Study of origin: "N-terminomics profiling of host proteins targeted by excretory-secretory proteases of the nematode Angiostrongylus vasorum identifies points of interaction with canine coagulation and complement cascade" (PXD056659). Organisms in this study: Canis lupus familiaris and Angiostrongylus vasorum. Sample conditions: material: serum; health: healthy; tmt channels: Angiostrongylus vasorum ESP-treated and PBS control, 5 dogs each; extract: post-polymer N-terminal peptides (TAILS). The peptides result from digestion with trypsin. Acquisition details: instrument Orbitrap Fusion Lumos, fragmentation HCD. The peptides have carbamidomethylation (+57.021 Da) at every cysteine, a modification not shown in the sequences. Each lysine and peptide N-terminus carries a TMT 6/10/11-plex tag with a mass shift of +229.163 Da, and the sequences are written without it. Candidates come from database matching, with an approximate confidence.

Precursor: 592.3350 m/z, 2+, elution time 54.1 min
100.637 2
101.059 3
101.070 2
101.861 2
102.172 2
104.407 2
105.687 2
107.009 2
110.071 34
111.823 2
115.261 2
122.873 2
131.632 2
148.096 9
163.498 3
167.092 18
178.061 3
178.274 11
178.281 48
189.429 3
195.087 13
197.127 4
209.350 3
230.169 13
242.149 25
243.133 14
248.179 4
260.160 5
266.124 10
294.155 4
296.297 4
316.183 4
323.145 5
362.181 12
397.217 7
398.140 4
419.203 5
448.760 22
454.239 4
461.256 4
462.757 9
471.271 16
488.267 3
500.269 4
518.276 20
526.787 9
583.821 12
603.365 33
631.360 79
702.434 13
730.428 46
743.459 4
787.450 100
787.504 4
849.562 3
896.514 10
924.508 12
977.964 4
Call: SGSGLVGHQL [0.99]
Formula: C48[13C]4H87N14[15N]O16
Precursor error: -0.4 ppm
Bonds covered: 7 of 9
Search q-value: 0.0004
Protein: Clusterin (CLU, P25473)
Residues: 131-140
Peptide ends: one end was not made by the enzyme
Order not shown by the fragments: S1-S3
Fragment matches: b7 787.450 | b5 631.360 | b6 730.428 | H immonium 110.071 | a5 603.365 | y2-H2O 242.149 | b4 518.276 | internal GH-CO 167.092 | y2-NH3 243.133 | a6 702.434 | cleaved tag 230.169 | internal GH 195.087 | b8 924.508 | p-NH3++ 583.821 | a8 896.514 | internal HQ 266.124 | b8++ 462.757 | b9++ 526.787 | y3 397.217 | y2 260.160 | internal GHQ 323.145 | internal VGH 294.155 | y4 454.239 | b3 461.256 | b4-H2O 500.269 | Q immonium 101.070